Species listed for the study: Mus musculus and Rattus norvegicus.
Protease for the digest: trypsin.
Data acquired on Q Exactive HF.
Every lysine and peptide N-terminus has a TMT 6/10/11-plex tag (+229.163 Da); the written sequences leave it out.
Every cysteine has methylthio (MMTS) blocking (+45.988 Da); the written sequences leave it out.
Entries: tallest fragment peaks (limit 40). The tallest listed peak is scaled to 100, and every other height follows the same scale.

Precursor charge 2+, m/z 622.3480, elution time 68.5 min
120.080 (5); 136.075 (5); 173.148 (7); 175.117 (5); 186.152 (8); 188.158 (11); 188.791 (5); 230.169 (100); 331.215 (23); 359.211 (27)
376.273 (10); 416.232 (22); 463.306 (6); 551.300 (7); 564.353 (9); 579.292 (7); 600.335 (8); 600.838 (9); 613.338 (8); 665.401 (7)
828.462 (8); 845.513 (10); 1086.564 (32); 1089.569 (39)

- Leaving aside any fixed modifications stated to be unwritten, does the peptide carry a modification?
  No, none.

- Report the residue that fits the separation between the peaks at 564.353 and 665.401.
  The gap amounts to 101.048; the matching residue is threonine (T) at residue mass 101.048.

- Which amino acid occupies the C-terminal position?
  Lysine, i.e. K.

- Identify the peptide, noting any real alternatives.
  EGYTTSK
Estimated confidence: 99%

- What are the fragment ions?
  tag ion 230.169; b(1)+ 359.211; a(1)+ 331.215; b(2)+ 416.232; y(1)+ 376.273; y(3)+ 564.353; y(5)+ 828.462; parent-H2O++ 613.338; y(4)+ 665.401; b(3)+ 579.292; a(3)+ 551.300; y(2)+ 463.306; imm(Y) 136.075